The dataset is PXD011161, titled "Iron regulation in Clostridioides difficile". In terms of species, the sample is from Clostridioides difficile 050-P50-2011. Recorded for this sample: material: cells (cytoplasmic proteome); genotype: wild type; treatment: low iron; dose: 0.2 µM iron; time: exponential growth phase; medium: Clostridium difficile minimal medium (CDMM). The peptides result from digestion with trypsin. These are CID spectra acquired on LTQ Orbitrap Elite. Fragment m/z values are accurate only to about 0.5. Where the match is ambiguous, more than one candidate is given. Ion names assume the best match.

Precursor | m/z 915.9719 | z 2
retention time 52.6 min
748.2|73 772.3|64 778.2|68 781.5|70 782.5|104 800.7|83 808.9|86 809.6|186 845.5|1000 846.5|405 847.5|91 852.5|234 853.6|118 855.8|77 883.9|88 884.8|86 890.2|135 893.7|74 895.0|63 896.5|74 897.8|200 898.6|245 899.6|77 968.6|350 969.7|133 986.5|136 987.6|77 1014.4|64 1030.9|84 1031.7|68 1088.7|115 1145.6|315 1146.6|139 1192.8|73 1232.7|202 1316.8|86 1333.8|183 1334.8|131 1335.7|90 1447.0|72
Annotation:
y8 845.5
y11 +GDA 1088.7
y12 +G 1145.6
y13 +S 1232.7
y14 +T 1333.8
b9 800.7
b11 +DA 986.5
b9-H2O 782.5
b11-H2O 968.6
y8 13C 846.5
b11-H2O 13C 969.7
b11 13C 987.6
y12 13C 1146.6
y14 13C 1334.8
Match: TIGLLTSGGDAPGM[Oxidation]NAAIR, probability 98%
PTMs: oxidation on M14 | Formula: C76H131N23O27S | Calculated monoisotopic mass: 1829.9305 Da | Share of listed intensity explained: 56% | Cleavages seen: 6 of 18 | Species: Clostridioides difficile | Residues whose order the peaks leave open: T1-L5, D10-A11, P12-R19